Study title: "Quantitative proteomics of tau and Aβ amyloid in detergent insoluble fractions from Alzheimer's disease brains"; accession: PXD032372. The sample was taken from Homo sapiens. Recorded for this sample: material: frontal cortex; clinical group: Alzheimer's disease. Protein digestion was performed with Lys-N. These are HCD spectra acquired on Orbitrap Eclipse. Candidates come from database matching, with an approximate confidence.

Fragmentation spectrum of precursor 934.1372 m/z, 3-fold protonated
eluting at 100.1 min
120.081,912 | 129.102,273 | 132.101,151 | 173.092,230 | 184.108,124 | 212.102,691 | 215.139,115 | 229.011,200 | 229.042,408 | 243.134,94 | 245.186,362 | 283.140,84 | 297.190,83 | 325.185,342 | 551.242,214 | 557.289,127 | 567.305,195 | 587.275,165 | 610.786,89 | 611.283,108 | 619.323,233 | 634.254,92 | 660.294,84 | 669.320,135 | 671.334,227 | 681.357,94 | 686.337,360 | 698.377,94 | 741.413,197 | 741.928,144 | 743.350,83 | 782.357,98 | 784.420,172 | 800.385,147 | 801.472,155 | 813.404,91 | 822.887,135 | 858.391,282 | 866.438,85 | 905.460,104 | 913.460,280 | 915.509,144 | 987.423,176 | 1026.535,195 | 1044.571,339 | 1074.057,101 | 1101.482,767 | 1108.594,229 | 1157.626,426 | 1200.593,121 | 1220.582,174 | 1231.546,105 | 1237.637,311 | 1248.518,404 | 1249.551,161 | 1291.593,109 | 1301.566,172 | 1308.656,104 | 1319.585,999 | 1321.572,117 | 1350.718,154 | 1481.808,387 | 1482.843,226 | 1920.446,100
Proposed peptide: (cam)-KDATNVGDEGGFAPNILENKEGLELL
Match confidence: unlikely
Not ruled out: KD(cam)ATNVGDEGGFAPNILENKEGLELL, unlikely
Positional isomers that this scan does not fully resolve.
Precursor neutral mass: 2799.390 Da
Fragment matches, taking the likeliest candidate: y1 (132.101), y2 (245.186), y7 (801.472), y8 (915.509), y9 (1044.571), y10 (1157.626), y13 (1481.808), y13(2+) (741.413), b5 (587.275), b6 (686.337), b8 (858.391), b9 (987.423), b11 (1101.482), b11(2+) (551.242), b13 (1319.585), b13(2+) (660.294), y9-H2O (1026.535), b2-H2O (283.140), b6-NH3 (669.320), b12-NH3 (1231.546), b13-H2O (1301.566), a13 (1291.593), internal AT (173.092), internal PN-CO (184.108), internal PN (212.102), internal LE-CO (215.139), internal LE (243.134), internal PNI (325.185), internal PNILEN (681.357), imm. F (120.081)